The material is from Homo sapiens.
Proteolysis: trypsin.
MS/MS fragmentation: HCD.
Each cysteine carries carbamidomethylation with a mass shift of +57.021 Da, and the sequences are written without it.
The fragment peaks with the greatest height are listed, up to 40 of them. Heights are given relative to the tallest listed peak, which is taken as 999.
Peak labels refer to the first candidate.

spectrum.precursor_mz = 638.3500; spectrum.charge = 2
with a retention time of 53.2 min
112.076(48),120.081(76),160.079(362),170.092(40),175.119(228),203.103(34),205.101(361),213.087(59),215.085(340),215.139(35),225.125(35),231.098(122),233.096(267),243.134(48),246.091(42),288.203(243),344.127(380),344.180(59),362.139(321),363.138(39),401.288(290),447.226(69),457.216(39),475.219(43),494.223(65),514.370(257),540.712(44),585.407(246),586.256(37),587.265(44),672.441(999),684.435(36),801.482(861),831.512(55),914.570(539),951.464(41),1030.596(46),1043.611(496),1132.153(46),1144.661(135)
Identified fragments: y1 (175.119), internal TE-CO (203.103), a2 (205.101), internal TE-H2O (213.087), b2-H2O (215.085), internal EL-CO (215.139), internal EL-H2O (225.125), internal TE (231.098), b2 (233.096), internal EL (243.134), y2 (288.203), b3-H2O (344.127), internal TEL (344.180), b3 (362.139), y3 (401.288), a4 (447.226), b4-H2O (457.216), b4 (475.219), y4 (514.370), y5 (585.407), b5-H2O (586.256), y6 (672.441), y7 (801.482), y8 (914.570), y9 (1043.611), y10 (1144.661)
Call: MTELQ[Deamidated]SALLLR
Assignment confidence: very strong, 99%
Lower-ranked matches: none close
Molecular formula: C55H98N14O18S
Intensity explained: 87%
Bond coverage: 10 of 10
Source protein: Ubiquitin-conjugating enzyme E2 G1 (UBE2G1, P62253)
Neutral mass: 1274.685 Da